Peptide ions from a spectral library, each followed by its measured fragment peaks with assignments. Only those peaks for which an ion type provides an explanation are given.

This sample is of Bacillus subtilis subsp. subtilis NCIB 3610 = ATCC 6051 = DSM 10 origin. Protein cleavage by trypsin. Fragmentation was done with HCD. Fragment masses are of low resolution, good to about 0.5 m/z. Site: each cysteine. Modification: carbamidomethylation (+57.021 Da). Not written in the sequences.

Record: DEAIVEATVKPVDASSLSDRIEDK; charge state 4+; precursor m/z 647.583
217.16 83 a2
245.13 100 b2
262.15 18 y2
316.07 59 b3
532.06 9 y9++
611.01 12 y11++
629.29 7 a6
644.59 19 y18+++
687.56 31 y19+++
718.31 23 y13++
766.51 62 y14++
782.04 35 y22+++
830.25 16 y15++
862.36 15 y7
880.37 9 y16++
930.88 19 y17++
965.88 10 y18++
1030.73 31 y19++
1062.49 7 y9
1080.25 11 y20++
P(correct): 99%